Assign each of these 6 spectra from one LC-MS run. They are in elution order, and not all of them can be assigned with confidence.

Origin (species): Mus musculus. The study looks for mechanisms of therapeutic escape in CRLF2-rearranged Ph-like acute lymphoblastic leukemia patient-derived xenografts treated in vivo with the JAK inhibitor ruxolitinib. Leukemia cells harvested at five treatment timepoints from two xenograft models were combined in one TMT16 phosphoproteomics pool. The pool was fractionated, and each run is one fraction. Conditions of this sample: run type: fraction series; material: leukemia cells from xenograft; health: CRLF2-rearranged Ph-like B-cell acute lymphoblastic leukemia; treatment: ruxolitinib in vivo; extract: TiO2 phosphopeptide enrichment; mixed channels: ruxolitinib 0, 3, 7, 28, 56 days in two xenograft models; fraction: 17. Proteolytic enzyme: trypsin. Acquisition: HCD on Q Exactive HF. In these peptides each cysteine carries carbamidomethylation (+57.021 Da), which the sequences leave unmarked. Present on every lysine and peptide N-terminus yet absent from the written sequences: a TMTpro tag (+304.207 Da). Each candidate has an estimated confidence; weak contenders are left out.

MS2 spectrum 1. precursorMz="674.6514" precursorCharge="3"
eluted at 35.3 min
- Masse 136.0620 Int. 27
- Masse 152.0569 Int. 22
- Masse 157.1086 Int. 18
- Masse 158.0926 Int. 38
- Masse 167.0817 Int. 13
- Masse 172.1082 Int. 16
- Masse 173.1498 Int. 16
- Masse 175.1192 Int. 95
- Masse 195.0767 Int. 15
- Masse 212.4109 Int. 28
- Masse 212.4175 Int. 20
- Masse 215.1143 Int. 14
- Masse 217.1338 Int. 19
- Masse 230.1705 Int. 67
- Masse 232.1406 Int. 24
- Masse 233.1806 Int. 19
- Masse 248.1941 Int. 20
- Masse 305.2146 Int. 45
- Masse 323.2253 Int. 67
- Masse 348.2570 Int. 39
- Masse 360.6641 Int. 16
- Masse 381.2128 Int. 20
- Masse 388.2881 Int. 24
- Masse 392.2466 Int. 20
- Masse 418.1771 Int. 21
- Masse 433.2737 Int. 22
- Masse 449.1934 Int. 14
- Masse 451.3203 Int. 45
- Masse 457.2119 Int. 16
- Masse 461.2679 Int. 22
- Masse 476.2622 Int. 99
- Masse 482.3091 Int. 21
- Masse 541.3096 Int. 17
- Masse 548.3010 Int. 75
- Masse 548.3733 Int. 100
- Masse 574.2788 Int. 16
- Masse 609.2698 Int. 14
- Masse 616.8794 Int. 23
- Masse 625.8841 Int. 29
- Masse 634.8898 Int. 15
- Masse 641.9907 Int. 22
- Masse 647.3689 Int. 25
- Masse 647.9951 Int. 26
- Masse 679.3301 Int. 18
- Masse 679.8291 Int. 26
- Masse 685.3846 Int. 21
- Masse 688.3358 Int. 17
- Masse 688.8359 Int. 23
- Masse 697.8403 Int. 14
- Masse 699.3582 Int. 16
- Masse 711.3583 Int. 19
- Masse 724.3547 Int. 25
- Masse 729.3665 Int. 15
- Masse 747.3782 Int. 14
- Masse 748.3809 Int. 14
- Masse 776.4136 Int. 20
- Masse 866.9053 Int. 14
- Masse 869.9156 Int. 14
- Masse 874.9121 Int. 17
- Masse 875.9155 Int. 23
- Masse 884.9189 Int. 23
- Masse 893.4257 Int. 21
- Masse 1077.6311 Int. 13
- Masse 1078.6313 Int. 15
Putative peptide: QDVET[Phospho]CRPSSPFGR with an M+2 precursor (confidence 55%); else QDVETCRPSS[Phospho]PFGR with an M+2 precursor (confidence 35%); else QDVETCRPS[Phospho]SPFGR with an M+2 precursor (confidence 5%)
These differ only in where the modification sits.
Protein match: Holliday junction recognition protein (Hjurp, Q6PG16)
Peak identities (top candidate):
- Masse 136.0620 Int. 27 (?)
- Masse 152.0569 Int. 22 (?)
- Masse 157.1086 Int. 18 (y1-H2O)
- Masse 158.0926 Int. 38 (y1-NH3)
- Masse 167.0817 Int. 13 (?)
- Masse 172.1082 Int. 16 (?)
- Masse 173.1498 Int. 16 (?)
- Masse 175.1192 Int. 95 (y1)
- Masse 195.0767 Int. 15 (?)
- Masse 212.4109 Int. 28 (?)
- Masse 212.4175 Int. 20 (?)
- Masse 215.1143 Int. 14 (y2-NH3)
- Masse 217.1338 Int. 19 (?)
- Masse 230.1705 Int. 67 (?)
- Masse 232.1406 Int. 24 (y2)
- Masse 233.1806 Int. 19 (?)
- Masse 248.1941 Int. 20 (?)
- Masse 305.2146 Int. 45 (intact tag)
- Masse 323.2253 Int. 67 (?)
- Masse 348.2570 Int. 39 (?)
- Masse 360.6641 Int. 16 (?)
- Masse 381.2128 Int. 20 (?)
- Masse 388.2881 Int. 24 (?)
- Masse 392.2466 Int. 20 (?)
- Masse 418.1771 Int. 21 (?)
- Masse 433.2737 Int. 22 (b1)
- Masse 449.1934 Int. 14 (?)
- Masse 451.3203 Int. 45 (?)
- Masse 457.2119 Int. 16 (?)
- Masse 461.2679 Int. 22 (?)
- Masse 476.2622 Int. 99 (y4)
- Masse 482.3091 Int. 21 (?)
- Masse 541.3096 Int. 17 (?)
- Masse 548.3010 Int. 75 (b2)
- Masse 548.3733 Int. 100 (?)
- Masse 574.2788 Int. 16 (?)
- Masse 609.2698 Int. 14 (?)
- Masse 616.8794 Int. 23 (?)
- Masse 625.8841 Int. 29 (?)
- Masse 634.8898 Int. 15 (?)
- Masse 641.9907 Int. 22 (?)
- Masse 647.3689 Int. 25 (b3)
- Masse 647.9951 Int. 26 (?)
- Masse 679.3301 Int. 18 (?)
- Masse 679.8291 Int. 26 (?)
- Masse 685.3846 Int. 21 (?)
- Masse 688.3358 Int. 17 (?)
- Masse 688.8359 Int. 23 (?)
- Masse 697.8403 Int. 14 (?)
- Masse 699.3582 Int. 16 (?)
- Masse 711.3583 Int. 19 (?)
- Masse 724.3547 Int. 25 (?)
- Masse 729.3665 Int. 15 (y7-H2O)
- Masse 747.3782 Int. 14 (y7)
- Masse 748.3809 Int. 14 (y7 isotope)
- Masse 776.4136 Int. 20 (b4)
- Masse 866.9053 Int. 14 (?)
- Masse 869.9156 Int. 14 (?)
- Masse 874.9121 Int. 17 (?)
- Masse 875.9155 Int. 23 (?)
- Masse 884.9189 Int. 23 (?)
- Masse 893.4257 Int. 21 (?)
- Masse 1077.6311 Int. 13 (?)
- Masse 1078.6313 Int. 15 (?)

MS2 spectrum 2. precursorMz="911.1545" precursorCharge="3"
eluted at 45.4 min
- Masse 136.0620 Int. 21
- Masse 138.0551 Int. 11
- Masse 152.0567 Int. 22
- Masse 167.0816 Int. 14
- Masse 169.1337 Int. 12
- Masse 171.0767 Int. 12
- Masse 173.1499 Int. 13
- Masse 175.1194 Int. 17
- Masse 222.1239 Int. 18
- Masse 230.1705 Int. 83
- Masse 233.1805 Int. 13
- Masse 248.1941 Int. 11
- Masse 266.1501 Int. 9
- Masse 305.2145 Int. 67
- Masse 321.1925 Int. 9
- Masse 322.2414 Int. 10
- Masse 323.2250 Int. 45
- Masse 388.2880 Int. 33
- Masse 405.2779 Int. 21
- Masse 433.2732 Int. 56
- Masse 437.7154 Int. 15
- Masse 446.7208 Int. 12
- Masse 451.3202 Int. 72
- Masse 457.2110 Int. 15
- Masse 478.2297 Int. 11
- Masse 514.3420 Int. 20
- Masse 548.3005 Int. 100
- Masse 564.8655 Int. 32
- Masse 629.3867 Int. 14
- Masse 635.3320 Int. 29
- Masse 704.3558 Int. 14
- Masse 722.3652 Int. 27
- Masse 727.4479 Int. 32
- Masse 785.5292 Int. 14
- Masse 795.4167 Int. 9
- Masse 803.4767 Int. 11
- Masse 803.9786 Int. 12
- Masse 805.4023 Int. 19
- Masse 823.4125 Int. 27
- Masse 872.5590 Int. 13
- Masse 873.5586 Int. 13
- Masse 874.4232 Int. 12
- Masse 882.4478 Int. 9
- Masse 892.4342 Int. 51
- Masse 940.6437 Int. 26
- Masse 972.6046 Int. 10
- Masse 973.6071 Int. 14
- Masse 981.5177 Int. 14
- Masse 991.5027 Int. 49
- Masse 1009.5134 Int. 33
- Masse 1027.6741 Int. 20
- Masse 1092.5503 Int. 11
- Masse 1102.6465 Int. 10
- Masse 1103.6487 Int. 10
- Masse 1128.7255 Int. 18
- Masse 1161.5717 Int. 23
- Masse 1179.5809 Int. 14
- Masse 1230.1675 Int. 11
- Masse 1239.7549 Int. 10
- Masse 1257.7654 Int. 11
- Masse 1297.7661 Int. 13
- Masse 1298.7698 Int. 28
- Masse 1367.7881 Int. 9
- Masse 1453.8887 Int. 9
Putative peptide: QDSSTS[Phospho]VTSPVETSGKK with an M+1 precursor (confidence 50%); else QDSSTSVTS[Phospho]PVETSGKK with an M+1 precursor (confidence 40%); else QDSSTSVT[Phospho]SPVETSGKK with an M+1 precursor (confidence 5%)
These differ only in where the modification sits.
Protein match: NK-tumor recognition protein (Nktr, P30415)
Peak identities (top candidate):
- Masse 136.0620 Int. 21 (?)
- Masse 138.0551 Int. 11 (?)
- Masse 152.0567 Int. 22 (?)
- Masse 167.0816 Int. 14 (?)
- Masse 169.1337 Int. 12 (?)
- Masse 171.0767 Int. 12 (?)
- Masse 173.1499 Int. 13 (?)
- Masse 175.1194 Int. 17 (?)
- Masse 222.1239 Int. 18 (?)
- Masse 230.1705 Int. 83 (?)
- Masse 233.1805 Int. 13 (?)
- Masse 248.1941 Int. 11 (?)
- Masse 266.1501 Int. 9 (?)
- Masse 305.2145 Int. 67 (intact tag)
- Masse 321.1925 Int. 9 (?)
- Masse 322.2414 Int. 10 (?)
- Masse 323.2250 Int. 45 (?)
- Masse 388.2880 Int. 33 (?)
- Masse 405.2779 Int. 21 (a1)
- Masse 433.2732 Int. 56 (b1)
- Masse 437.7154 Int. 15 (?)
- Masse 446.7208 Int. 12 (?)
- Masse 451.3202 Int. 72 (y1)
- Masse 457.2110 Int. 15 (?)
- Masse 478.2297 Int. 11 (?)
- Masse 514.3420 Int. 20 (y4++)
- Masse 548.3005 Int. 100 (b2)
- Masse 564.8655 Int. 32 (y5++)
- Masse 629.3867 Int. 14 (y6++)
- Masse 635.3320 Int. 29 (b3)
- Masse 704.3558 Int. 14 (b4-H2O)
- Masse 722.3652 Int. 27 (b4)
- Masse 727.4479 Int. 32 (y8++)
- Masse 785.5292 Int. 14 (?)
- Masse 795.4167 Int. 9 (a5)
- Masse 803.4767 Int. 11 (?)
- Masse 803.9786 Int. 12 (?)
- Masse 805.4023 Int. 19 (b5-H2O)
- Masse 823.4125 Int. 27 (b5)
- Masse 872.5590 Int. 13 (?)
- Masse 873.5586 Int. 13 (?)
- Masse 874.4232 Int. 12 (?)
- Masse 882.4478 Int. 9 (?)
- Masse 892.4342 Int. 51 (b6-H3PO4)
- Masse 940.6437 Int. 26 (y3)
- Masse 972.6046 Int. 10 (?)
- Masse 973.6071 Int. 14 (?)
- Masse 981.5177 Int. 14 (?)
- Masse 991.5027 Int. 49 (b7-H3PO4)
- Masse 1009.5134 Int. 33 (?)
- Masse 1027.6741 Int. 20 (y4)
- Masse 1092.5503 Int. 11 (b8-H3PO4)
- Masse 1102.6465 Int. 10 (?)
- Masse 1103.6487 Int. 10 (?)
- Masse 1128.7255 Int. 18 (y5)
- Masse 1161.5717 Int. 23 (?)
- Masse 1179.5809 Int. 14 (b9-H3PO4)
- Masse 1230.1675 Int. 11 (?)
- Masse 1239.7549 Int. 10 (y6-H2O)
- Masse 1257.7654 Int. 11 (y6)
- Masse 1297.7661 Int. 13 (?)
- Masse 1298.7698 Int. 28 (?)
- Masse 1367.7881 Int. 9 (?)
- Masse 1453.8887 Int. 9 (y8)

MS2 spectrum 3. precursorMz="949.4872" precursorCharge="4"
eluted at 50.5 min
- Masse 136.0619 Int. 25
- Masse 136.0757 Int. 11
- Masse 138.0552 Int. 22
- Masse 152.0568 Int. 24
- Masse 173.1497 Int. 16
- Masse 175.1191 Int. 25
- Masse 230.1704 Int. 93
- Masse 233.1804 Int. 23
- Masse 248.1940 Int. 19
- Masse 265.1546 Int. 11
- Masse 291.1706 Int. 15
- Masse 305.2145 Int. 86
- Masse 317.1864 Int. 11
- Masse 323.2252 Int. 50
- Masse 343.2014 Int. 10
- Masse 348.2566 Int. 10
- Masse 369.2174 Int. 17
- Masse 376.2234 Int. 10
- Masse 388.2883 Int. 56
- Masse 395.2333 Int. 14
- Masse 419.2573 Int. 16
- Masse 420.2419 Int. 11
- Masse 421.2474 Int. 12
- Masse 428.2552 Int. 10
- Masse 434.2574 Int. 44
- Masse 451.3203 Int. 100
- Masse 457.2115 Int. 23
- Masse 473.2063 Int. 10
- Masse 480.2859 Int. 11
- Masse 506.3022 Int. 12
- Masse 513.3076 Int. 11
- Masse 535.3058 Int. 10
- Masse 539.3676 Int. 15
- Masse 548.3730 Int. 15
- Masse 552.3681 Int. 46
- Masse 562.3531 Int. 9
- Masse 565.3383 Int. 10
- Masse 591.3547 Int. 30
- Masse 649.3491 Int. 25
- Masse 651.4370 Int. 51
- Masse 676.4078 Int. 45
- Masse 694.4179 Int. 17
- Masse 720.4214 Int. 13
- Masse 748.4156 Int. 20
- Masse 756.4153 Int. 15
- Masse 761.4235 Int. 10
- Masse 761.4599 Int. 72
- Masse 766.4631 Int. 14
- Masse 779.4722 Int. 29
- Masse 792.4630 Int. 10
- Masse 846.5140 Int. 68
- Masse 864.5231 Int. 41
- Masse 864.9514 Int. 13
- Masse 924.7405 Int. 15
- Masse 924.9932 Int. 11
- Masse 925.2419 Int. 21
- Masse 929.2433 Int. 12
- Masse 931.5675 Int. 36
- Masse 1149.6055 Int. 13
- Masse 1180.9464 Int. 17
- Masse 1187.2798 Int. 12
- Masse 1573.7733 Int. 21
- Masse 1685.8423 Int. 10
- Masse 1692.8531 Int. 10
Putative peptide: ETNVSKEDTDQEEKAS[Phospho]NEDVTK with an M+2 precursor (confidence 85%)
Calculated mass: 3791.9096 Da
Protein match: PC4 and SFRS1-interacting protein (Psip1, Q99JF8)
Residues whose order the peaks leave open: S5-D8, T9-E18
Peak identities:
- Masse 136.0619 Int. 25 (?)
- Masse 136.0757 Int. 11 (?)
- Masse 138.0552 Int. 22 (?)
- Masse 152.0568 Int. 24 (?)
- Masse 173.1497 Int. 16 (?)
- Masse 175.1191 Int. 25 (?)
- Masse 230.1704 Int. 93 (?)
- Masse 233.1804 Int. 23 (?)
- Masse 248.1940 Int. 19 (?)
- Masse 265.1546 Int. 11 (?)
- Masse 291.1706 Int. 15 (?)
- Masse 305.2145 Int. 86 (intact tag)
- Masse 317.1864 Int. 11 (?)
- Masse 323.2252 Int. 50 (?)
- Masse 343.2014 Int. 10 (?)
- Masse 348.2566 Int. 10 (?)
- Masse 369.2174 Int. 17 (?)
- Masse 376.2234 Int. 10 (?)
- Masse 388.2883 Int. 56 (?)
- Masse 395.2333 Int. 14 (?)
- Masse 419.2573 Int. 16 (?)
- Masse 420.2419 Int. 11 (?)
- Masse 421.2474 Int. 12 (?)
- Masse 428.2552 Int. 10 (?)
- Masse 434.2574 Int. 44 (b1)
- Masse 451.3203 Int. 100 (y1)
- Masse 457.2115 Int. 23 (?)
- Masse 473.2063 Int. 10 (?)
- Masse 480.2859 Int. 11 (?)
- Masse 506.3022 Int. 12 (?)
- Masse 513.3076 Int. 11 (?)
- Masse 535.3058 Int. 10 (b2)
- Masse 539.3676 Int. 15 (?)
- Masse 548.3730 Int. 15 (?)
- Masse 552.3681 Int. 46 (y2)
- Masse 562.3531 Int. 9 (?)
- Masse 565.3383 Int. 10 (?)
- Masse 591.3547 Int. 30 (?)
- Masse 649.3491 Int. 25 (b3)
- Masse 651.4370 Int. 51 (y3)
- Masse 676.4078 Int. 45 (?)
- Masse 694.4179 Int. 17 (?)
- Masse 720.4214 Int. 13 (a4)
- Masse 748.4156 Int. 20 (b4)
- Masse 756.4153 Int. 15 (b8++)
- Masse 761.4235 Int. 10 (?)
- Masse 761.4599 Int. 72 (?)
- Masse 766.4631 Int. 14 (y4)
- Masse 779.4722 Int. 29 (?)
- Masse 792.4630 Int. 10 (?)
- Masse 846.5140 Int. 68 (?)
- Masse 864.5231 Int. 41 (?)
- Masse 864.9514 Int. 13 (?)
- Masse 924.7405 Int. 15 (?)
- Masse 924.9932 Int. 11 (?)
- Masse 925.2419 Int. 21 (?)
- Masse 929.2433 Int. 12 (?)
- Masse 931.5675 Int. 36 (?)
- Masse 1149.6055 Int. 13 (y8-H3PO4)
- Masse 1180.9464 Int. 17 (?)
- Masse 1187.2798 Int. 12 (?)
- Masse 1573.7733 Int. 21 (?)
- Masse 1685.8423 Int. 10 (?)
- Masse 1692.8531 Int. 10 (?)

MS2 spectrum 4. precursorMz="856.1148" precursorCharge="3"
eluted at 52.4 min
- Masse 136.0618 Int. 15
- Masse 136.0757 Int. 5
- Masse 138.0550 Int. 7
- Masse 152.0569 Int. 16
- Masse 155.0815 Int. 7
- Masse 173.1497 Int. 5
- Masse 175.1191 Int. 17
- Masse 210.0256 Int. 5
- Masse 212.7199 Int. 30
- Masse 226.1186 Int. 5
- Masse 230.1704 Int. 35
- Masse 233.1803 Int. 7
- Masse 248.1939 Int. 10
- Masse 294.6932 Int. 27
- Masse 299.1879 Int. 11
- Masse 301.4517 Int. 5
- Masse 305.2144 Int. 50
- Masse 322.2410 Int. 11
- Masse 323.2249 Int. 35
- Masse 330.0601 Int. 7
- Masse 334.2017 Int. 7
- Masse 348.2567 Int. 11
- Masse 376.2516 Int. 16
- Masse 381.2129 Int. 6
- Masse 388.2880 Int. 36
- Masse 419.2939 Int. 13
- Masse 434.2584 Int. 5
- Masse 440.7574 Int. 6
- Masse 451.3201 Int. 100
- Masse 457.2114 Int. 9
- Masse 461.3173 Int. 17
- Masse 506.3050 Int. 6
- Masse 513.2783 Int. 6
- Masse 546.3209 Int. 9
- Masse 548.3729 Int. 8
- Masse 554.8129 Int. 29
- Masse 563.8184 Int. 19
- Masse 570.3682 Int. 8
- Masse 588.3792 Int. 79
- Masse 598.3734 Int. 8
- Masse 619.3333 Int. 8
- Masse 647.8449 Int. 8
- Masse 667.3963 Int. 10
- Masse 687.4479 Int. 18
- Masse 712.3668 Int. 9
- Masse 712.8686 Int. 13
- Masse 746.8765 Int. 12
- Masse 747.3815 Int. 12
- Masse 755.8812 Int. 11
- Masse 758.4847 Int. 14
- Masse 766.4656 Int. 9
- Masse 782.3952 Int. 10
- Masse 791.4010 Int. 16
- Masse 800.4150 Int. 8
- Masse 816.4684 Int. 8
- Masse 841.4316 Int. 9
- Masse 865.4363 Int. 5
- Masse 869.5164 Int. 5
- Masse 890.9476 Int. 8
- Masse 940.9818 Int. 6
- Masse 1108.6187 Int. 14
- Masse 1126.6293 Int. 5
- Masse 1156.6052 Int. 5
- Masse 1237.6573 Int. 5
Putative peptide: RHS[Phospho]VNLDEGESAQAVHK with an M+1 precursor (confidence 90%)
Calculated mass: 2564.2994 Da
Protein match: Proliferation marker protein Ki-67 (Mki67, E9PVX6)
Residues whose order the peaks leave open: S3-Q13
Peak identities:
- Masse 136.0618 Int. 15 (?)
- Masse 136.0757 Int. 5 (?)
- Masse 138.0550 Int. 7 (?)
- Masse 152.0569 Int. 16 (?)
- Masse 155.0815 Int. 7 (?)
- Masse 173.1497 Int. 5 (?)
- Masse 175.1191 Int. 17 (?)
- Masse 210.0256 Int. 5 (?)
- Masse 212.7199 Int. 30 (?)
- Masse 226.1186 Int. 5 (?)
- Masse 230.1704 Int. 35 (?)
- Masse 233.1803 Int. 7 (?)
- Masse 248.1939 Int. 10 (?)
- Masse 294.6932 Int. 27 (y2++)
- Masse 299.1879 Int. 11 (?)
- Masse 301.4517 Int. 5 (?)
- Masse 305.2144 Int. 50 (intact tag)
- Masse 322.2410 Int. 11 (?)
- Masse 323.2249 Int. 35 (?)
- Masse 330.0601 Int. 7 (?)
- Masse 334.2017 Int. 7 (b3-H3PO4++)
- Masse 348.2567 Int. 11 (?)
- Masse 376.2516 Int. 16 (?)
- Masse 381.2129 Int. 6 (?)
- Masse 388.2880 Int. 36 (?)
- Masse 419.2939 Int. 13 (?)
- Masse 434.2584 Int. 5 (?)
- Masse 440.7574 Int. 6 (b5-H3PO4++)
- Masse 451.3201 Int. 100 (y1)
- Masse 457.2114 Int. 9 (?)
- Masse 461.3173 Int. 17 (b1)
- Masse 506.3050 Int. 6 (?)
- Masse 513.2783 Int. 6 (?)
- Masse 546.3209 Int. 9 (?)
- Masse 548.3729 Int. 8 (?)
- Masse 554.8129 Int. 29 (b7-H3PO4++)
- Masse 563.8184 Int. 19 (?)
- Masse 570.3682 Int. 8 (y2-H2O)
- Masse 588.3792 Int. 79 (y2)
- Masse 598.3734 Int. 8 (b2)
- Masse 619.3333 Int. 8 (b8-H3PO4++)
- Masse 647.8449 Int. 8 (b9-H3PO4++)
- Masse 667.3963 Int. 10 (b3-H3PO4)
- Masse 687.4479 Int. 18 (y3)
- Masse 712.3668 Int. 9 (b10-H3PO4++)
- Masse 712.8686 Int. 13 (b10-H3PO4++ isotope)
- Masse 746.8765 Int. 12 (?)
- Masse 747.3815 Int. 12 (?)
- Masse 755.8812 Int. 11 (b11-H3PO4++)
- Masse 758.4847 Int. 14 (y4)
- Masse 766.4656 Int. 9 (b4-H3PO4)
- Masse 782.3952 Int. 10 (?)
- Masse 791.4010 Int. 16 (b12-H3PO4++)
- Masse 800.4150 Int. 8 (?)
- Masse 816.4684 Int. 8 (?)
- Masse 841.4316 Int. 9 (?)
- Masse 865.4363 Int. 5 (?)
- Masse 869.5164 Int. 5 (y5-NH3)
- Masse 890.9476 Int. 8 (b14-H3PO4++)
- Masse 940.9818 Int. 6 (?)
- Masse 1108.6187 Int. 14 (b7-H3PO4)
- Masse 1126.6293 Int. 5 (?)
- Masse 1156.6052 Int. 5 (?)
- Masse 1237.6573 Int. 5 (b8-H3PO4)

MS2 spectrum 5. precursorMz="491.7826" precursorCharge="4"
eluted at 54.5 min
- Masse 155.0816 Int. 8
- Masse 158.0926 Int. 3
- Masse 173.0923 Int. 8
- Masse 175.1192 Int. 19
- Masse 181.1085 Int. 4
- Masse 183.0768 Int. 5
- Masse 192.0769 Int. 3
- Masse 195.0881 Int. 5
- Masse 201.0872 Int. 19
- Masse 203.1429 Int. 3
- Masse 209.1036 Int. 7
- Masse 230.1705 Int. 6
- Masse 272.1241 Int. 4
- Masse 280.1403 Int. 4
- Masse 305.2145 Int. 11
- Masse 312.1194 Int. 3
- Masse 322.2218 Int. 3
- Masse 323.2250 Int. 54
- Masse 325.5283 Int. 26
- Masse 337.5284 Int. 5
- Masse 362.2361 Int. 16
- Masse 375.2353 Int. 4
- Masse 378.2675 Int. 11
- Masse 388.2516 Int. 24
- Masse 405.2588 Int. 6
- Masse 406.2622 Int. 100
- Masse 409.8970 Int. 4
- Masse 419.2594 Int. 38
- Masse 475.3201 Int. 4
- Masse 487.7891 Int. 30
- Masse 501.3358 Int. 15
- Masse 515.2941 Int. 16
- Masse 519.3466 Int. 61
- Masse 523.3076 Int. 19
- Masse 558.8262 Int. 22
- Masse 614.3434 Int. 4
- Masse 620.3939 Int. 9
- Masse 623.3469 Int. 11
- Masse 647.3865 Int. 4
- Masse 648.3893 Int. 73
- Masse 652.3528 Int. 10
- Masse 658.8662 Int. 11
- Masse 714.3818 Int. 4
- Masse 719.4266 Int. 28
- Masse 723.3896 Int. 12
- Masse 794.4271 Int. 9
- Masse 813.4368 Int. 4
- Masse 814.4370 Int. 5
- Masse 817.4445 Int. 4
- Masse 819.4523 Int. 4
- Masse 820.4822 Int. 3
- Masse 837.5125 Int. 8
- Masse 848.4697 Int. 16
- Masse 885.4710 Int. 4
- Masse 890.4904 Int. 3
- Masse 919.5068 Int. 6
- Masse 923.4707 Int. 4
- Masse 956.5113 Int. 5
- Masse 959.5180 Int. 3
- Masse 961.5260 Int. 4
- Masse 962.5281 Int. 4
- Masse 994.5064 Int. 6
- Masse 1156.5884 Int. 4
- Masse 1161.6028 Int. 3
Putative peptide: no reliable match

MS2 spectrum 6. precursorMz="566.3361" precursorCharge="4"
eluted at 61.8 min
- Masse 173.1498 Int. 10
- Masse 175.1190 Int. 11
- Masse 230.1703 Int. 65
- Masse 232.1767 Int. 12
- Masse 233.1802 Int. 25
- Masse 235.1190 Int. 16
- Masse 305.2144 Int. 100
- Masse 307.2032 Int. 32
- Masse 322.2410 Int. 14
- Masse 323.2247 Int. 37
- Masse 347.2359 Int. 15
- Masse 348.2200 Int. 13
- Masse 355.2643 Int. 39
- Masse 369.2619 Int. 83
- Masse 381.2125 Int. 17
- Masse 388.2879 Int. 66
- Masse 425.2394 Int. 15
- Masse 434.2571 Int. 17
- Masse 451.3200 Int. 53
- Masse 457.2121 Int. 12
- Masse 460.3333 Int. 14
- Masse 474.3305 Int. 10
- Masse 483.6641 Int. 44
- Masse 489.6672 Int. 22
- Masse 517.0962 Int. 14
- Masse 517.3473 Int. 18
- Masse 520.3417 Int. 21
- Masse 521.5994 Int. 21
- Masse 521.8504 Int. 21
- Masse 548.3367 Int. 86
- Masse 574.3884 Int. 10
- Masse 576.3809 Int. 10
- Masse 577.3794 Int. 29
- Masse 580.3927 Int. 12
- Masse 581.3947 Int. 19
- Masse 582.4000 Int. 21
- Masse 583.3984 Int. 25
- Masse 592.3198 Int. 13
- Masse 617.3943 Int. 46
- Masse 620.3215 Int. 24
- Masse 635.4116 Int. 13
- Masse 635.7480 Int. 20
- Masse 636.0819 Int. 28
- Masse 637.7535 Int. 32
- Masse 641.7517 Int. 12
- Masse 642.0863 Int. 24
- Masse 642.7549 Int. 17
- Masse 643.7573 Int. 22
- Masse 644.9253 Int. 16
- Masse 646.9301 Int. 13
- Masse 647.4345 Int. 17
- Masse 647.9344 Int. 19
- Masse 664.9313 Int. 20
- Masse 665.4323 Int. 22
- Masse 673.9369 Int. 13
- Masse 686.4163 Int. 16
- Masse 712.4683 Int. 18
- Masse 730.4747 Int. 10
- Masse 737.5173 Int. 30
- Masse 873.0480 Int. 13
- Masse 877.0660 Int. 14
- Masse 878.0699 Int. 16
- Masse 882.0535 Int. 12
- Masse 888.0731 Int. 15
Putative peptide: KPIKS[Phospho]PS[Phospho]K with an M+1 precursor (confidence 99%)
Calculated mass: 2260.3103 Da
Residues whose order the peaks leave open: P2-I3, K4-S7
Peak identities:
- Masse 173.1498 Int. 10 (?)
- Masse 175.1190 Int. 11 (?)
- Masse 230.1703 Int. 65 (?)
- Masse 232.1767 Int. 12 (?)
- Masse 233.1802 Int. 25 (?)
- Masse 235.1190 Int. 16 (?)
- Masse 305.2144 Int. 100 (intact tag)
- Masse 307.2032 Int. 32 (?)
- Masse 322.2410 Int. 14 (?)
- Masse 323.2247 Int. 37 (?)
- Masse 347.2359 Int. 15 (?)
- Masse 348.2200 Int. 13 (?)
- Masse 355.2643 Int. 39 (?)
- Masse 369.2619 Int. 83 (b1++)
- Masse 381.2125 Int. 17 (?)
- Masse 388.2879 Int. 66 (?)
- Masse 425.2394 Int. 15 (?)
- Masse 434.2571 Int. 17 (?)
- Masse 451.3200 Int. 53 (y1)
- Masse 457.2121 Int. 12 (?)
- Masse 460.3333 Int. 14 (?)
- Masse 474.3305 Int. 10 (b3++)
- Masse 483.6641 Int. 44 (?)
- Masse 489.6672 Int. 22 (?)
- Masse 517.0962 Int. 14 (?)
- Masse 517.3473 Int. 18 (?)
- Masse 520.3417 Int. 21 (y2-H3PO4)
- Masse 521.5994 Int. 21 (?)
- Masse 521.8504 Int. 21 (?)
- Masse 548.3367 Int. 86 (?)
- Masse 574.3884 Int. 10 (?)
- Masse 576.3809 Int. 10 (?)
- Masse 577.3794 Int. 29 (?)
- Masse 580.3927 Int. 12 (?)
- Masse 581.3947 Int. 19 (?)
- Masse 582.4000 Int. 21 (?)
- Masse 583.3984 Int. 25 (?)
- Masse 592.3198 Int. 13 (?)
- Masse 617.3943 Int. 46 (y3-H3PO4)
- Masse 620.3215 Int. 24 (?)
- Masse 635.4116 Int. 13 (?)
- Masse 635.7480 Int. 20 (?)
- Masse 636.0819 Int. 28 (?)
- Masse 637.7535 Int. 32 (?)
- Masse 641.7517 Int. 12 (?)
- Masse 642.0863 Int. 24 (?)
- Masse 642.7549 Int. 17 (?)
- Masse 643.7573 Int. 22 (?)
- Masse 644.9253 Int. 16 (?)
- Masse 646.9301 Int. 13 (?)
- Masse 647.4345 Int. 17 (?)
- Masse 647.9344 Int. 19 (?)
- Masse 664.9313 Int. 20 (?)
- Masse 665.4323 Int. 22 (?)
- Masse 673.9369 Int. 13 (?)
- Masse 686.4163 Int. 16 (?)
- Masse 712.4683 Int. 18 (?)
- Masse 730.4747 Int. 10 (?)
- Masse 737.5173 Int. 30 (b1)
- Masse 873.0480 Int. 13 (?)
- Masse 877.0660 Int. 14 (?)
- Masse 878.0699 Int. 16 (?)
- Masse 882.0535 Int. 12 (?)
- Masse 888.0731 Int. 15 (?)